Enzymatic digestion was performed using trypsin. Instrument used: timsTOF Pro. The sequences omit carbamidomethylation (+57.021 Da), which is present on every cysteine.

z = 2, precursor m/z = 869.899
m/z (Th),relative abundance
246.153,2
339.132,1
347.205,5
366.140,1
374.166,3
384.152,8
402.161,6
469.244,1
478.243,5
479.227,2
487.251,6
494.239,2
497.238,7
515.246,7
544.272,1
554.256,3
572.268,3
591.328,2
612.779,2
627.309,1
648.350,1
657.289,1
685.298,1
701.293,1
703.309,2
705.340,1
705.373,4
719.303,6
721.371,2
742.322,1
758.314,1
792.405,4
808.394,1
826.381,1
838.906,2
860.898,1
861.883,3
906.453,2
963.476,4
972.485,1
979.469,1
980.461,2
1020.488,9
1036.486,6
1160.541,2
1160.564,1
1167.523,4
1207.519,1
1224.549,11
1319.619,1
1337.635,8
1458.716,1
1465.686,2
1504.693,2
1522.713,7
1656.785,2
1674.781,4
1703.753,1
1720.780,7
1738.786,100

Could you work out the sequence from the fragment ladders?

The precursor ion at m/z 869.899 carries charge 2+, so its neutral mass is 1737.783 Da.

With water plus a proton (19.018) as the starting point, the y ladder from the C-terminus reads:
y2 246.153: +227.135 = a gap consistent with A + R, or L/I + N, or Q + V
y3 347.205: +101.052 = T
y4 478.243: +131.038 = M
y5 591.328: +113.085 = L/I
y6 648.350: +57.022 = G
y7 705.373: +57.023 = G
y8 792.405: +87.032 = S
y9 906.453: +114.048 = N
y10 963.476: +57.023 = G
y11 1020.488: +57.012 = G
y12 1167.523: +147.035 = M(+15.99)
y13 1224.549: +57.026 = G
y14 1337.635: +113.086 = L/I
y 1465.686: +128.051 = a gap consistent with Q, or A + G
y 1522.713: +57.027 = G
Mass difference, last y ion to MH+: 216.08 = a gap consistent with D + T, or E + S

b series, reading in from the N-terminus, initial value a proton (1.007):
b 402.161: +401.154 = a gap that this step does not resolve
b 515.246: +113.085 = L/I
b 572.268: +57.022 = G
b 719.303: +147.035 = M(+15.99)

These singly charged ions give only part of the sequence: [gap 216.08]G[gap 128.051]LGM[Oxidation]GGNSGGLMT[gap 227.135]. Any L could be I.

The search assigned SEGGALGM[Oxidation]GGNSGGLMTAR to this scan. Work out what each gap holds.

SE accounts for the 216.08 gap (calc. 216.075).
GA accounts for the 128.051 gap (calc. 128.059).
AR accounts for the 227.135 gap (calc. 227.138).
Whole peptide: calculated 1737.777 Da, measured 1737.783.

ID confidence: 0.99
Peaks accounted for: 246.153 [y2], 347.205 [y3], 374.166 [a5], 384.152 [b5-18], 402.161 [b5], 478.243 [y4], 487.251 [a6], 497.238 [b6-18], 515.246 [b6], 544.272 [a7], 554.256 [b7-18], 572.268 [b7], 591.328 [y5], 612.779 [y13^2], 648.350 [y6], 701.293 [b8-18], 705.373 [y7], 719.303 [b8], 758.314 [b9-18], 792.405 [y8], 826.381 [y18^2], 860.898 [prec-18^2], 906.453 [y9], 963.476 [y10], 1020.488 [y11], 1160.541 [y13-64], 1167.523 [y12], 1207.519 [y13-17], 1224.549 [y13], 1319.619 [y14-18], 1337.635 [y14], 1458.716 [y17-64], 1465.686 [y16], 1504.693 [y17-18], 1522.713 [y17], 1738.786 [prec]